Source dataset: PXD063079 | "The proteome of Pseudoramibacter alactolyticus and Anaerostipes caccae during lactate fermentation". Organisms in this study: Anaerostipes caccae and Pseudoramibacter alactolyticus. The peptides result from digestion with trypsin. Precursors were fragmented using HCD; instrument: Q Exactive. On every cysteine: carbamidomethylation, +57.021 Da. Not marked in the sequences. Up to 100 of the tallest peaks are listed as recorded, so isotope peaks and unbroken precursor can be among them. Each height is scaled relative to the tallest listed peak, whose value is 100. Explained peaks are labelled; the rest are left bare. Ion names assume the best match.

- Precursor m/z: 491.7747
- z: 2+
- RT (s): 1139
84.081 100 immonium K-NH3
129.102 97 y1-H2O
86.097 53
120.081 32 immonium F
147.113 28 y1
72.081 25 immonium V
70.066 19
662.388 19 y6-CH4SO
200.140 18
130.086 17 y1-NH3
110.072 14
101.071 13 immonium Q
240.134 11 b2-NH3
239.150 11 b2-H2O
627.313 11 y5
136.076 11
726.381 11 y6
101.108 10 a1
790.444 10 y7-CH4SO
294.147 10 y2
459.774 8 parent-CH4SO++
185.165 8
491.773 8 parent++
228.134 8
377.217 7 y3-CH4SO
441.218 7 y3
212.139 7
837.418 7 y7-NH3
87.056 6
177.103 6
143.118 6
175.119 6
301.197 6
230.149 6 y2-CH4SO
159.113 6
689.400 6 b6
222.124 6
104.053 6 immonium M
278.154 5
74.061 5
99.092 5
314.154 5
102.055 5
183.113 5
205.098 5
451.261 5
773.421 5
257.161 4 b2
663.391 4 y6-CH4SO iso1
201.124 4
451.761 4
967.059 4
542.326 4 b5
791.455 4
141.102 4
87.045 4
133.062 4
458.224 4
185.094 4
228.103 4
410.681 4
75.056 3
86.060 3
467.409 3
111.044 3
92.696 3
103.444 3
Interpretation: KQVSVFM[Oxidation]K
Probability correct: 99%
PTMs: oxidation on M7
Molecular formula: C44H75N11O12S
Theoretical neutral mass: 981.5317 Da
Precursor error: +3.2 ppm
Intensity explained: 62%
Organism: Anaerostipes caccae